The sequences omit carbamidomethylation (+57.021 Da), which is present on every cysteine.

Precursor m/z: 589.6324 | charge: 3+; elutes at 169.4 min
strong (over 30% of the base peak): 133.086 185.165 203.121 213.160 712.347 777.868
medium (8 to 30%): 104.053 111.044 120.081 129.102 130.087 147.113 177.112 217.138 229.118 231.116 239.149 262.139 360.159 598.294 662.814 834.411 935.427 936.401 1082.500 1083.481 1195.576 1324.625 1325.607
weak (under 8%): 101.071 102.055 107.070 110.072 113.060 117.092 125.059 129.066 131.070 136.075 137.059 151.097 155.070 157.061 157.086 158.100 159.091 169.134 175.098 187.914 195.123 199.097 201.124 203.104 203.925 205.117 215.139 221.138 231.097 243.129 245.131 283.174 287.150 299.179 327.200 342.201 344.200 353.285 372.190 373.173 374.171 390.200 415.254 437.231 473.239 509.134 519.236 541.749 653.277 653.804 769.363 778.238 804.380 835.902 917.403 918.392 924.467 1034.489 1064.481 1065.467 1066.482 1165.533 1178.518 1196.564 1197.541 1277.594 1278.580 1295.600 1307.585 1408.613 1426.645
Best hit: VLMVELFMREEQDK
Estimated probability: 99%
Modifications: none | Theoretical neutral mass: 1765.8743 Da | Precursor error: +0.6 ppm | Explained intensity: 63% | Bond coverage: 12 of 13 | Observed mass: 1765.875 Da | Order not shown by the fragments: R9-E10
Matched peaks:
- y1, 147.113
- y2, 262.139
- y3, 390.200
- y4, 519.236
- y6, 804.380
- y7, 935.427
- y8, 1082.500
- y8 2+, 541.749
- y9, 1195.576
- y9 2+, 598.294
- y10, 1324.625
- y10 2+, 662.814
- y11 2+, 712.347
- y12 2+, 777.868
- y13 2+, 834.411
- b2, 213.160
- b3, 344.200
- y1-H2O, 129.102
- y1-NH3, 130.087
- y3-H2O, 372.190
- y3-NH3, 373.173
- y7-NH3, 918.392
- y8-H2O, 1064.481
- y8-NH3, 1065.467
- y10-NH3, 1307.585
- y10-H2O 2+, 653.804
- y12-NH3 2+, 769.363
- a2, 185.165
- internal-VE-CO, 201.124
- internal-MV-CO, 203.121
- internal-LM-CO, 217.138
- internal-VE, 229.118
- internal-MV, 231.116
- internal-LM, 245.131
- internal-VEL, 342.201
- internal-MVE, 360.159
- internal-LMVE, 473.239
- imm. Q, 101.071
- imm. E, 102.055
- imm. M, 104.053
- imm. F, 120.081

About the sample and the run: The sample was taken from Homo sapiens. Sample conditions: method: Q Exactive, LC-MS/MS. Peptides were produced with trypsin as the protease. Method used for fragmentation: HCD.